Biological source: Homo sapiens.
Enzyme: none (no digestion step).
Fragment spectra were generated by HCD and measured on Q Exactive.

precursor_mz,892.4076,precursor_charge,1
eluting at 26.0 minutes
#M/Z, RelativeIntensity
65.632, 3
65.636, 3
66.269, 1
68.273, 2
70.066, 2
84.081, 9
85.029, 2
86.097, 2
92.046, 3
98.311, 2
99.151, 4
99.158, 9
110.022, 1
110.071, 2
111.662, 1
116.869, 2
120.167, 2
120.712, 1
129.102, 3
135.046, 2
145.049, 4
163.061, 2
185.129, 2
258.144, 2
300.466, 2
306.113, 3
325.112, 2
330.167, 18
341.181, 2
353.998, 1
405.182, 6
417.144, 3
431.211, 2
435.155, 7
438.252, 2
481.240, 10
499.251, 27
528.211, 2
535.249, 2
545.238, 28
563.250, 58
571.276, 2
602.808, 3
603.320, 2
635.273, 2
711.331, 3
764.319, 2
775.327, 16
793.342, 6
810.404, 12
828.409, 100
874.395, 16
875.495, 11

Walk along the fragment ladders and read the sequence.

Neutral mass 891.400 Da (precursor m/z 892.4076, 1+).

Reading the y ions from the C-terminus, with water plus a proton (19.018) as the start:
y? 330.167: +311.149 = residues left unassigned
y? 431.211: +101.044 = T
y? 635.273: +204.062 = possibly C + T, or G + M(+15.99)
y? 764.319: +129.046 = E
From the final y ion to the full peptide (MH+): 128.09 = K

Starting from a proton (1.007), the b series reads from the N-terminus:
b2 258.144: +257.137 = possibly E + K, or R + T
b3 405.182: +147.038 = M(+15.99)
b5 563.250: +158.068 = possibly A + S, or G + T
b7 775.327: +212.077 = possibly D + P
The whole peptide (MH+ - H2O) lies 99.07 above the last b ion, matching V

From b 405.182, y 431.211 and the neutral mass: 57.02 = G

Combined: KEM(+15.99)GT<212.077>V. These steps give only the mass of each gap.

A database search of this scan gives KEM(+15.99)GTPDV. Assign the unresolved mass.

PD weighs 212.080, for the gap of 212.077.
Peptide mass: 891.401 Da (calculated).

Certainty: 99%
Interpreted peaks: 330.167: y3; 431.211: y4; 635.273: y6; 764.319: y7; 258.144: b2; 405.182: b3; 563.250: b5; 775.327: b7; 571.276: y6-CH4SO; 341.181: b3-CH4SO; 499.251: b5-CH4SO; 545.238: b5-H2O; 711.331: b7-CH4SO; 828.409: prec-CH4SO; 874.395: prec-H2O; 306.113: int. M(+15.99)GT; 435.155: int. EM(+15.99)GT; 70.066: immonium P; 84.081: immonium K-NH3